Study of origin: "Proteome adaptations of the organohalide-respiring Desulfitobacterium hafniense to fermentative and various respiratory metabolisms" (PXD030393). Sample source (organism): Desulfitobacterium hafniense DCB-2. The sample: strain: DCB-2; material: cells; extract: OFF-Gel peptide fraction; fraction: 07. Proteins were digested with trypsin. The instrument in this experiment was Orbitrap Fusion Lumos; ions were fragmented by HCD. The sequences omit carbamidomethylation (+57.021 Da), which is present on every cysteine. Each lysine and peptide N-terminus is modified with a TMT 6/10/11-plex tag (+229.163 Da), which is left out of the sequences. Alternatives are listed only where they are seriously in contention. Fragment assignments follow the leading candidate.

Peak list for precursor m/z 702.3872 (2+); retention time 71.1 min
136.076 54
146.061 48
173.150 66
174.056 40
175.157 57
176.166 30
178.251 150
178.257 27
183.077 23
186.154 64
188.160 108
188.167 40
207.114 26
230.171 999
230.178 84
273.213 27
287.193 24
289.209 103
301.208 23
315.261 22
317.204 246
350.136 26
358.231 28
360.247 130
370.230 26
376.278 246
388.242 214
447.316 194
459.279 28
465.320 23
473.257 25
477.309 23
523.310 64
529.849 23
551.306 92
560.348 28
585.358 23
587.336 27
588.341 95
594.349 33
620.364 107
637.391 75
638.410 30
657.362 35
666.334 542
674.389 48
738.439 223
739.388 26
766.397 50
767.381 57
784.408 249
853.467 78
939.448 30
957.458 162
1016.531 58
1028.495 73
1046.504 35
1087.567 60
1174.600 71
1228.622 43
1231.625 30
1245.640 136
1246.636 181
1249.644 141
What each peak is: Y immonium at 136.076, tag ion at 230.171, a1 at 289.209, b1 at 317.204, internal-AYD at 350.136, a2 at 360.247, b2-H2O at 370.230, y1 at 376.278, b2 at 388.242, y2 at 447.316, a3 at 523.310, b3 at 551.306, y3-NH3 at 620.364, y3 at 637.391, b4 at 666.334, y4 at 738.439, a5 at 739.388, b5 at 767.381, y5 at 853.467, b6-H2O at 939.448, b6 at 957.458, y6 at 1016.531, b7 at 1028.495, y7 at 1087.567
Best match: SAYDTW[Trp->Kynurenin]AK
How sure: 0.90
Modifications: oxidation to kynurenine on W6
Precursor mass error: +7.1 ppm
Backbone bonds with an ion: 7 of 7
Protein match: Glycine betaine methyltransferase (mtgB, Q24SP7)
Organism: Desulfitobacterium hafniense
Neutral mass: 1402.760 Da
Order taken from the database: none